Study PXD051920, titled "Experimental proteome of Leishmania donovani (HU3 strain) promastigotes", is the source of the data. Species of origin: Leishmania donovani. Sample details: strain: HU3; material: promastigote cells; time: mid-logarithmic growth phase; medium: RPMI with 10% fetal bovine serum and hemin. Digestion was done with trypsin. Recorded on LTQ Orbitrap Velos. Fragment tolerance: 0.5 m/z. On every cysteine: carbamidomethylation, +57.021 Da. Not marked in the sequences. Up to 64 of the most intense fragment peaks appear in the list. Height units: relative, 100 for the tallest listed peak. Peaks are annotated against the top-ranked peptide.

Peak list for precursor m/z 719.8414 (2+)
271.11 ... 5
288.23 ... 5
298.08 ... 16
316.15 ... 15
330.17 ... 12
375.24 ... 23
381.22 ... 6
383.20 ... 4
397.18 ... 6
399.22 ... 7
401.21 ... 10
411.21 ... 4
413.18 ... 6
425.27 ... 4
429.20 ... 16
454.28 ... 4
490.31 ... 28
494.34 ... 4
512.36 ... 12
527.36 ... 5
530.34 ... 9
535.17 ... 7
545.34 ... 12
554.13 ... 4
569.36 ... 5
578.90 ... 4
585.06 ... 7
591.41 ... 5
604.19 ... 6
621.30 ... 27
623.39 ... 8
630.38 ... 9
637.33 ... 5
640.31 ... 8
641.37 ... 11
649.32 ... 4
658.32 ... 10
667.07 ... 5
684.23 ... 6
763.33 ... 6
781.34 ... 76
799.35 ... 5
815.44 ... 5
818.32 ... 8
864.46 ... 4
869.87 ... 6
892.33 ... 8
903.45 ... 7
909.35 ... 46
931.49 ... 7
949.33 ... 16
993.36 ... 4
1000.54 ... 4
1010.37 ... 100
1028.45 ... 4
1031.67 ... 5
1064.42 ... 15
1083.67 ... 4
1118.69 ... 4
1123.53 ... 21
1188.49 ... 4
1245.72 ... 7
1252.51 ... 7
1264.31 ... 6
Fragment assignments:
- 375.24: y_3
- 490.31: y_4
- 621.30: y_5
- 781.34: y_6
- 909.35: y_7
- 1010.37: y_8
- 1123.53: y_9
- 1252.51: y_10
- 316.15: b_3
- 429.20: b_4
- 530.34: b_5
- 658.32: b_6
- 818.32: b_7
- 949.33: b_8
- 1064.42: b_9
- 271.11: y_2-NH3
- 604.19: y_5-NH3
- 763.33: y_6-H2O
- 892.33: y_7-NH3
- 993.36: y_8-NH3
- 298.08: b_3-H2O
- 411.21: b_4-H2O
- 512.36: b_5-H2O
- 640.31: b_6-H2O
- 641.37: b_6-NH3
- 931.49: b_8-H2O
- 401.21: a_4
- 630.38: a_6
Peptide: VSEITQCMDSLR
ID confidence: 99%
Next best: none
Chemical formula: C57H99N17O22S2; Monoisotopic mass: 1437.6592 Da; Share of listed intensity explained: 73%; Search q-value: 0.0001; Order not shown by the fragments: V1-S2, S10-R12